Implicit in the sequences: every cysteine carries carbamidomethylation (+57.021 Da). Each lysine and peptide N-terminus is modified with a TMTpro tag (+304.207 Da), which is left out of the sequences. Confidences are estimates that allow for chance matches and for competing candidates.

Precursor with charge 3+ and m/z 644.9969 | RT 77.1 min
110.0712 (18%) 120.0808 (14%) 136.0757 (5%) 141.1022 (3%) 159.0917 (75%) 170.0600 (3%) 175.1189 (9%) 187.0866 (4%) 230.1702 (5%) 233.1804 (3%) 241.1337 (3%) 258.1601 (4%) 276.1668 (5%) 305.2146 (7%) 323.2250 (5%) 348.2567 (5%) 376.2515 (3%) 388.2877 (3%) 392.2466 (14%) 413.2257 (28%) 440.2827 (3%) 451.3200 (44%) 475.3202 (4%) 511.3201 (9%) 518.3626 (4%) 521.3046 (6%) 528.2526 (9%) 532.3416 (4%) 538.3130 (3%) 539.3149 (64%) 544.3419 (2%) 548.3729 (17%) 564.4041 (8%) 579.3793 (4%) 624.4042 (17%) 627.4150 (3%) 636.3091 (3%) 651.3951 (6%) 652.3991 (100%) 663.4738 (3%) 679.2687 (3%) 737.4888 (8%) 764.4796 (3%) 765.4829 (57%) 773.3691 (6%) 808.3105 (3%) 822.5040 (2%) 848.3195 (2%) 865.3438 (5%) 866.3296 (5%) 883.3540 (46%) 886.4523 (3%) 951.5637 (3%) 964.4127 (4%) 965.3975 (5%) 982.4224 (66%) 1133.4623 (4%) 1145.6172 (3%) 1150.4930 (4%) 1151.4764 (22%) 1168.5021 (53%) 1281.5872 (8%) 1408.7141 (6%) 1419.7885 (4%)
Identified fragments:
y1 175.1189
y2 276.1668
y3 413.2257
y4 528.2526
y7 883.3540
y8 982.4224
y9 1168.5021
y10 1281.5872
b1 392.2466
b2 539.3149
b3 652.3991
b4 765.4829
b5 951.5637
y7-H2O 865.3438
y7-NH3 866.3296
y8-H2O 964.4127
y8-NH3 965.3975
y9-H2O 1150.4930
y9-NH3 1151.4764
b2-H2O 521.3046
a2 511.3201
a3 624.4042
a4 737.4888
Imm-H 110.0712
Imm-F 120.0808
Imm-W 159.0917
tag ion 305.2146
Suggested sequence: SFLIWVN(-nh3)EEDHTR (prob. 70%)
Measured neutral mass: 1931.969 Da

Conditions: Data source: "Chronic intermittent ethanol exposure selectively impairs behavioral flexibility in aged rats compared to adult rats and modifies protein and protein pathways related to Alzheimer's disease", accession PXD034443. The sample is from Rattus norvegicus. The protein sample was treated with trypsin for digestion. MS instrument: Q Exactive HF.